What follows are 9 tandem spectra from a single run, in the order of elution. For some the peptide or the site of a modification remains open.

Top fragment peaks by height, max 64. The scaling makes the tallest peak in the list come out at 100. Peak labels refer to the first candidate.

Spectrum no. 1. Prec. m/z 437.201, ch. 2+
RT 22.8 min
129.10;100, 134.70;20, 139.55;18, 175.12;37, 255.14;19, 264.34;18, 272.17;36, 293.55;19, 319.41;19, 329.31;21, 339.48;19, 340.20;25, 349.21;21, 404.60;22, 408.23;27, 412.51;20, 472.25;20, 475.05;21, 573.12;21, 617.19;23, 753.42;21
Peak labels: no assignments
Top candidate: unidentified

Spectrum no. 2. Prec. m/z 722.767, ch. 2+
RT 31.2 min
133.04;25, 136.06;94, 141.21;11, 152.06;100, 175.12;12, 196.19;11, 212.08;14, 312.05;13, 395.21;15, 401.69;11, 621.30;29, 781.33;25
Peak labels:
  175.12 y1+ +R
  395.21 y3+ +GY
  621.30 y5+ +PE
  781.33 y6+ +C(cam)
  133.04 C(cam) immonium
Top candidate: MDC(cam)QEC(cam)PEGYR (confidence 90%)
Matched intensity: 30%
Species: Mus musculus

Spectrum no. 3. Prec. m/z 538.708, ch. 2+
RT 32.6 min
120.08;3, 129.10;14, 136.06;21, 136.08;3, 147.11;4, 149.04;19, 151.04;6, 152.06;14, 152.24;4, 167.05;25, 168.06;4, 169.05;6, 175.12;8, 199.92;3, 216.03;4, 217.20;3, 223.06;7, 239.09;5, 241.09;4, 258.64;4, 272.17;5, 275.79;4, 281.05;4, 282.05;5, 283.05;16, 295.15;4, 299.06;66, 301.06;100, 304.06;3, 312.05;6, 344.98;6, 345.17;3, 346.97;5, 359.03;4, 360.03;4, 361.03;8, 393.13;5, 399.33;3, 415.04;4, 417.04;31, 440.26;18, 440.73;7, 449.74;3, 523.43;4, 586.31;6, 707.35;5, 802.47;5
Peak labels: no assignments
Top candidate: not identified

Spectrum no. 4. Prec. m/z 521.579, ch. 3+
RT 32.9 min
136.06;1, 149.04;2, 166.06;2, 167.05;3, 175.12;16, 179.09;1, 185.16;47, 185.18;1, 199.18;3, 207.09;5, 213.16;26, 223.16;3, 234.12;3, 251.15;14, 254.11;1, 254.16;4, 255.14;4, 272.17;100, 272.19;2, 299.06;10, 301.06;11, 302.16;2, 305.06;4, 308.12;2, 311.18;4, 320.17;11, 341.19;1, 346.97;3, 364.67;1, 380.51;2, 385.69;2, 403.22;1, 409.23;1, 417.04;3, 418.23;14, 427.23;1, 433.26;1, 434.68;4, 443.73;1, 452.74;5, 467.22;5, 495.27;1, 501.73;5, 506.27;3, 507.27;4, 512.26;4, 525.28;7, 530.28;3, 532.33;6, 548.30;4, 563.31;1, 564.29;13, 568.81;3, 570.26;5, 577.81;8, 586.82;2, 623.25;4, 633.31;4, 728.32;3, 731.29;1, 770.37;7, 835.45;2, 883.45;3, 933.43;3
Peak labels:
  175.12 y1+ +R
  272.17 y2+ +P
  623.25 y5+ +PSS(ph)
  933.43 y8+ +PGR
  467.22 y8++
  213.16 b2+ +VL
  254.16 y2-H2O+
  255.14 y2-NH3+
  341.19 y3-H3PO4+
  525.28 y5-H3PO4+
  835.45 y8-H3PO4+
  418.23 y8-H3PO4++
  501.73 y9-H3PO4++
  570.26 y10-H3PO4++
  532.33 b5-H3PO4+
  185.16 a2+
  223.16 internal LH-CO
  251.15 internal LH
  305.06 internal HS(ph)
  311.18 internal PGR
  495.27 internal PGRPS
Top candidate: VLLHS(ph)PGRPSS(ph)PR (confidence 98%)
Matched intensity: 65%
Species: Mus musculus

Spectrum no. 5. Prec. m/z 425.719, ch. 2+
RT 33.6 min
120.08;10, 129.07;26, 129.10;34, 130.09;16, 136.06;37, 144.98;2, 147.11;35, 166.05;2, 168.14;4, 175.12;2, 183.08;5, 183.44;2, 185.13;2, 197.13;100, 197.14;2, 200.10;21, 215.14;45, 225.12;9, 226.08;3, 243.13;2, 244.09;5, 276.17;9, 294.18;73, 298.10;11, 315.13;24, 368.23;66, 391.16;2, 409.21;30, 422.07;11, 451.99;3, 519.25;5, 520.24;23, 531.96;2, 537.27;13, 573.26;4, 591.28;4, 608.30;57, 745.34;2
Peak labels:
  147.11 y1+ +K
  294.18 y2+ +F
  409.21 y3+ +D
  537.27 y4+ +Q
  608.30 y5+ +A
  243.13 b2+ +EI
  129.10 y1-H2O+
  130.09 y1-NH3+
  276.17 y2-H2O+
  519.25 y4-H2O+
  520.24 y4-NH3+
  591.28 y5-NH3+
  225.12 b2-H2O+
  215.14 a2+
  185.13 internal IA
  200.10 internal AQ
  244.09 internal QD
  315.13 internal AQD
  391.16 internal QDF
  120.08 F immonium
Top candidate: EIAQDFK (confidence 90%)
Matched intensity: 60%

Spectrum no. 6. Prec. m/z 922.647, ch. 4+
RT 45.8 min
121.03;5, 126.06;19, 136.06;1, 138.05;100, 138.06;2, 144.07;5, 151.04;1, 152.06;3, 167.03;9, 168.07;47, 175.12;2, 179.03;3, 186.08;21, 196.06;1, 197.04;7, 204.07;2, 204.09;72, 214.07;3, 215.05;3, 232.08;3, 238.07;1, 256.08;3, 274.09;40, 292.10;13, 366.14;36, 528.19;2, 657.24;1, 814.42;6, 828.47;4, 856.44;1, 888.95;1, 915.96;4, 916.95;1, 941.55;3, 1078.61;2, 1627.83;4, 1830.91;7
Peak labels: no assignments
Top candidate: none found

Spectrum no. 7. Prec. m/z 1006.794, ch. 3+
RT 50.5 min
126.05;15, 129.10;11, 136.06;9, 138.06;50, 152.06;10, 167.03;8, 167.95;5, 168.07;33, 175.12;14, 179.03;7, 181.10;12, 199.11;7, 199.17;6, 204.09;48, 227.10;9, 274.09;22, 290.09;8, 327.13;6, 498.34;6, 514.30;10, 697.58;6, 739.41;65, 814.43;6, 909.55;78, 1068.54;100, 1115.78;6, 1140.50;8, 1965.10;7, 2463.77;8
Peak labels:
  175.12 y1+ +R
  514.30 y4+ +PIE
  739.41 y6+ +PQ
  1068.54 y9+ +PTM
  1140.50 b10+
Top candidate: KEEPEPETEAVS(ph)SSQEIPTMPQPIER (confidence 20%); or KEEPEPETEAVSS(ph)SQEIPTMPQPIER (confidence 20%); or KEEPEPETEAVSSS(ph)QEIPTMPQPIER (confidence 15%)
The site of the modification is ambiguous.

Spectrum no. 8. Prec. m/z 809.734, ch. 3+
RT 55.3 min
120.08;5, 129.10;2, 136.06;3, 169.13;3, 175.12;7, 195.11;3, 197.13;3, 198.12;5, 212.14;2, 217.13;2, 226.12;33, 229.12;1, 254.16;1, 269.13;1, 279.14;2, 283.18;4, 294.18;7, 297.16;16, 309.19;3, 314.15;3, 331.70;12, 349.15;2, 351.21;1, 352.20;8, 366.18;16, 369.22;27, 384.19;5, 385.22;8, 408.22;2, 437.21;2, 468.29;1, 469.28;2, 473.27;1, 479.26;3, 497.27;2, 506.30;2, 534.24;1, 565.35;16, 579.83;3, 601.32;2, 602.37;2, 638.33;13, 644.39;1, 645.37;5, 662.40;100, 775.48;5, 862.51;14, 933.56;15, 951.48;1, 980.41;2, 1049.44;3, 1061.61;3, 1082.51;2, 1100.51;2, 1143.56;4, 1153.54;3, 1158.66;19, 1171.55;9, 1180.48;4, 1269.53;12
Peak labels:
  175.12 y1+ +R
  369.22 y3+ +PP
  468.29 y4+ +V
  565.35 y5+ +P
  283.18 y5++
  662.40 y6+ +P
  331.70 y6++
  775.48 y7+ +L
  862.51 y8+ +S
  933.56 y9+ +A
  1061.61 y10+ +Q
  1158.66 y11+ +P
  579.83 y11++
  229.12 b2+ +VE
  385.22 b3+ +R
  534.24 b9++
  1269.53 b11+ +MA
  254.16 y2-H2O+
  351.21 y3-H2O+
  352.20 y3-NH3+
  645.37 y6-NH3+
  638.33 b6-H3PO4+
  1049.44 b9-H2O+
  1180.48 b10-H2O+
  1171.55 b11-H3PO4+
  169.13 internal PV-CO
  195.11 internal PP
  197.13 internal PV
  198.12 internal PQ-CO
  226.12 internal PQ
  294.18 internal PPV
  297.16 internal APQ
  384.19 internal PQAS
  497.27 internal PQASL
  120.08 F immonium
Top candidate: VERPSS(ph)PFSMAPQASLPPVPPR (confidence 75%); or VERPS(ph)SPFSMAPQASLPPVPPR (confidence 25%)
The site of the modification is ambiguous.
Species: Mus musculus

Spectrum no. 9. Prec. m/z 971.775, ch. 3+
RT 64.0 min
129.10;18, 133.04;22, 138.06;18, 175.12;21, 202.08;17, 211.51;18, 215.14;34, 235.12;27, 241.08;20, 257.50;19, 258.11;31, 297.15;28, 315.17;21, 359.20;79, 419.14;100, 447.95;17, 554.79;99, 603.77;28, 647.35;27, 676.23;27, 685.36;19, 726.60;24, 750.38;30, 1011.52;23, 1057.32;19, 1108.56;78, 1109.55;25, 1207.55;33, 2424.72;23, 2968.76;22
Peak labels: no assignments
Top candidate: no peptide assigned

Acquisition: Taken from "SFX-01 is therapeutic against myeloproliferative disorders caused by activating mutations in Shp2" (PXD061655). Sample: Mus musculus. The study tests whether the sulforaphane complex SFX-01 inhibits hyperactive Shp2 in a Ptpn11 D61G mouse model of Noonan syndrome. For phosphoproteomics, CD11b+ myeloid bone marrow cells from wild-type or Ptpn11 D61G heterozygous mice were treated with PBS or 10 µM SFX-01 for 2 h, and their phosphopeptides were profiled. CD11b+ bone marrow cells lysed in 8 M urea with phosphatase inhibitors; 110 µg protein trypsin-digested; desalting and TiO2 phosphopeptide enrichment on AssayMAP Bravo; nanoLC (60 min gradient) on Q Exactive Plus, data-dependent top15. Experimental condition: material: CD11b+ myeloid bone marrow cells; genotype: Ptpn11 D61G heterozygous; time: 2 h; medium: serum-free medium; extract: TiO2-enriched phosphopeptides. Protease for the digest: trypsin.